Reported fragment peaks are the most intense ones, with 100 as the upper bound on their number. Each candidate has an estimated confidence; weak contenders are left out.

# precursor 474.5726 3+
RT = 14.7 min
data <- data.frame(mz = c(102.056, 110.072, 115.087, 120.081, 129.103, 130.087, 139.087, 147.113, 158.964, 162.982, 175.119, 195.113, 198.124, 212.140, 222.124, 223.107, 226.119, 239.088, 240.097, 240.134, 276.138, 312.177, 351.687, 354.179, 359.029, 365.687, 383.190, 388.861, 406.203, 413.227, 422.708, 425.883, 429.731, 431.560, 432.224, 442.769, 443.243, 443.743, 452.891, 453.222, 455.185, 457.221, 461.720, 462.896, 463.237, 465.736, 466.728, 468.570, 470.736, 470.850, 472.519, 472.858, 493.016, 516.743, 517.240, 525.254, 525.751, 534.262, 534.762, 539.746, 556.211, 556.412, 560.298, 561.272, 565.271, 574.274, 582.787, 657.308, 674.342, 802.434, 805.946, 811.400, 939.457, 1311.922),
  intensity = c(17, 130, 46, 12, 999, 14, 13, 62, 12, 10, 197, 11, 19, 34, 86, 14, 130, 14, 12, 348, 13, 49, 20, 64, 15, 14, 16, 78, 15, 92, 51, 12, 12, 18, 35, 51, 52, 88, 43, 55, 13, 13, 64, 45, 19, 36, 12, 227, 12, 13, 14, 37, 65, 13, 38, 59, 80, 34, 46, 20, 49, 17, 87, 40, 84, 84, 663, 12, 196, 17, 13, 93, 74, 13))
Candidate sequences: {"EKPQQHNFTHR": "almost certain, 99%"}
Modifications: none | Calculated monoisotopic mass: 1420.6960 Da | Error: -0.0 ppm | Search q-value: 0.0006 | Protein match: Transducin beta-like protein 2 (TBL2, Q9Y4P3) | Protein's organism: Homo sapiens
Peaks accounted for:
| m/z | ion |
|---|---|
| 175.119 | y1 |
| 312.177 | y2 |
| 413.227 | y3 |
| 560.298 | y4 |
| 674.342 | y5 |
| 811.400 | y6 |
| 406.203 | y6^2 |
| 939.457 | y7 |
| 534.262 | y8^2 |
| 582.787 | y9^2 |
| 388.861 | y9^3 |
| 431.560 | y10^3 |
| 657.308 | y5-17 |
| 461.720 | y7-17^2 |
| 525.254 | y8-18^2 |
| 525.751 | y8-17^2 |
| 574.274 | y9-17^2 |
| 240.134 | b2-18 |
| 365.687 | b6-18^2 |
| 422.708 | b7-18^2 |
| 102.056 | a1 |
| 468.570 | p-18^3 |
| 198.124 | int PQ-28 |
| 226.119 | int PQ |
| 354.179 | int PQQ |
| 110.072 | H immonium |
| 120.081 | F immonium |

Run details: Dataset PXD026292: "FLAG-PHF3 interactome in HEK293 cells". The sample was prepared from Homo sapiens. Sample conditions: strain: HEK293T; material: cells (anti-FLAG immunoprecipitate); treatment: empty vector control; time: 48 h after transfection; extract: glycine eluate, trypsin digest. The protease here was trypsin. The spectra come from Q Exactive, and fragmentation was by HCD.